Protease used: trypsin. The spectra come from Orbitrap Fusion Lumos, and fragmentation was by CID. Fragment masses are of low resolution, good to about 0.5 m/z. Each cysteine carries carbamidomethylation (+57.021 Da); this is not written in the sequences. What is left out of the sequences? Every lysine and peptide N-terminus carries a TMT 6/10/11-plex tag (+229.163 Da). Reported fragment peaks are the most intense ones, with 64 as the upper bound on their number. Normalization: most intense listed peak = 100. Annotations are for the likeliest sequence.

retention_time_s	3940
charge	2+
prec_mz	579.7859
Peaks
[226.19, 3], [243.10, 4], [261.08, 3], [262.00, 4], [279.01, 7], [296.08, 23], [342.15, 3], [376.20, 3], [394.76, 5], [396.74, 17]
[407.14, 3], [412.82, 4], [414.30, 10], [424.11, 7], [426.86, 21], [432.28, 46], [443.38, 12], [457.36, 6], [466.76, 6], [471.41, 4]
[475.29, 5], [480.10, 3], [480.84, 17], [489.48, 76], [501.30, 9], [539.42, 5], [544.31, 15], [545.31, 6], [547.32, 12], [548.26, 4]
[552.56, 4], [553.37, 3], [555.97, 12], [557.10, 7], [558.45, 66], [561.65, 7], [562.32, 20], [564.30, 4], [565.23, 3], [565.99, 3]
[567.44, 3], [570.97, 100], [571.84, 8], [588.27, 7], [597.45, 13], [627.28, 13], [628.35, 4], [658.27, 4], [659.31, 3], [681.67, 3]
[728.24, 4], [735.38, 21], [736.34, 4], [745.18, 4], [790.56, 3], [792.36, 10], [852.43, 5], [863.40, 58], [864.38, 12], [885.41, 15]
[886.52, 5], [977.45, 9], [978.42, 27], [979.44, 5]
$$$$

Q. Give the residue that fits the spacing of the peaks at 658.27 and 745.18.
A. Subtraction gives 86.91, which matches the residue mass of serine (S) (87.03).

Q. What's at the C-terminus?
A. Tyrosine, i.e. Y.

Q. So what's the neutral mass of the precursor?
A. The value is 1157.557 Da, the product of (m/z − 1.00728) and 2.

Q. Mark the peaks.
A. y2 +NY = 296.08, y4 +GA = 424.11, y6 +SM[Oxidation] = 658.27, y7 +S = 745.18, b2 +AL = 414.30, b3 +S = 501.30, b4 +S = 588.27, b5 +M[Oxidation] = 735.38, b6 +G = 792.36, b7 +A = 863.40, b8 +N = 977.45, y2-NH3 = 279.01, y4-NH3 = 407.14, y7-NH3 = 728.24, precursor-H2O^2+ = 570.97, b5 M+1 = 736.34, b7 M+1 = 864.38

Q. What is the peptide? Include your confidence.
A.
1) ALSSM[Oxidation]GANY (99%)

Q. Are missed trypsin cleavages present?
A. No missed sites.

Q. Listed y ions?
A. y2, y4, y6 and y7.

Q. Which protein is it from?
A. Troponin T, fast skeletal muscle (Tnnt3, Q9QZ47), residues 160 to 168.